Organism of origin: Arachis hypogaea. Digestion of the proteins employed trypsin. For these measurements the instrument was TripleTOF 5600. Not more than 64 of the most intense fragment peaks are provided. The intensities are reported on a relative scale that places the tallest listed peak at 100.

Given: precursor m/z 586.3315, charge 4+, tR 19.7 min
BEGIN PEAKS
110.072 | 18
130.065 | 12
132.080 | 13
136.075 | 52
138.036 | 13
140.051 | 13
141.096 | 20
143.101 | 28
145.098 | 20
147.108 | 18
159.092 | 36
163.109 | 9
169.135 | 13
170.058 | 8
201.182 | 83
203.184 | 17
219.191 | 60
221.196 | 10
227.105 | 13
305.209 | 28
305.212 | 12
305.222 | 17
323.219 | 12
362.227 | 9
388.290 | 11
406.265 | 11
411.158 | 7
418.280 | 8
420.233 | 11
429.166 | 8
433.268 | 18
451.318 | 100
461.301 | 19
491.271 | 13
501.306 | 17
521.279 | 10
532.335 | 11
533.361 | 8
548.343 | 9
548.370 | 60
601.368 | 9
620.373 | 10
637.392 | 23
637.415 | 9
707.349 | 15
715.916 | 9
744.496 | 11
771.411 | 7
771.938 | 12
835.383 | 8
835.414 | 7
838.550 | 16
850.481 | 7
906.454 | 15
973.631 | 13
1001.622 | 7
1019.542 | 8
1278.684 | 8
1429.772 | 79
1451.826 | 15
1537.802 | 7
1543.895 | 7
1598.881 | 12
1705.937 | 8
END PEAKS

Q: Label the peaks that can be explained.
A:
- 451.32: y1 +K(itraq8)
- 637.39: y2 +W
- 406.27: b1 +(itraq8)-T
- 838.55: b2 +K(itraq8)
- 1001.62: b3 +Y
- 501.31: b3++
- 1429.77: b7
- 771.94: b8++ +I
- 1705.94: b9 +Y
- 620.37: y2-NH3
- 973.63: a3
- 136.08: immonium Y
- 159.09: immonium W
- 305.21: cleaved tag

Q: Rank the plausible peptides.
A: (itraq8)-TK(itraq8)YPESDIYWK(itraq8), high, 99%